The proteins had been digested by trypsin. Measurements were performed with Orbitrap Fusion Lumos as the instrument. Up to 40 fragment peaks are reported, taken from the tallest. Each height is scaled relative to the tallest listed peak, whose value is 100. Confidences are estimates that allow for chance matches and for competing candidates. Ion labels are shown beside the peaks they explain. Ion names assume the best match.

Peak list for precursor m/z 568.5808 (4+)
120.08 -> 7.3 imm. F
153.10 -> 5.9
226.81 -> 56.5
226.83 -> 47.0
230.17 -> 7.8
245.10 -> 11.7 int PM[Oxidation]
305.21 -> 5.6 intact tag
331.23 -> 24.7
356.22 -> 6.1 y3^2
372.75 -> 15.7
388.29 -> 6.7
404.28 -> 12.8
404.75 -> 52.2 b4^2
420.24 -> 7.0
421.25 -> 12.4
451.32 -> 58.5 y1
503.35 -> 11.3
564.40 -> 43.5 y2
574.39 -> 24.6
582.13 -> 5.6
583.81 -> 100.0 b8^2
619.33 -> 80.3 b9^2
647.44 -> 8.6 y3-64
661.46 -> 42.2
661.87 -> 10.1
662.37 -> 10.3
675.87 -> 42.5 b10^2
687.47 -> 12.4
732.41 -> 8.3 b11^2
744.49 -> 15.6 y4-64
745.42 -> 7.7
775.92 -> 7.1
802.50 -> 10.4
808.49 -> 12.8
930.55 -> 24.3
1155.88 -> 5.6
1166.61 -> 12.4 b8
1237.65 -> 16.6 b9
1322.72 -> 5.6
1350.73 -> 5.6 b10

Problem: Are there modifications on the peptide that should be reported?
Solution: Yes. Modification(s): a TMTpro tag on the N-terminus, oxidation on M13 and a TMTpro tag on K15.

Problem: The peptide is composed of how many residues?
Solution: It contains 15 residues.

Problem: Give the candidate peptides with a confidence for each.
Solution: [TMTpro]-RFSLEGGDALIPM[Oxidation]LK[TMTpro] - 99%

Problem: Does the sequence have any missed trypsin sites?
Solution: Missed cleavage count: 1; located after R1.

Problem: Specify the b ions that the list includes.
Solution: b4, b8, b9, b10 and b11.

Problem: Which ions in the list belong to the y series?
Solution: y1, y2 and y3.

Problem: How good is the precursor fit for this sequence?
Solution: The theoretical m/z is 568.5811, which gives an error of -0.6 ppm.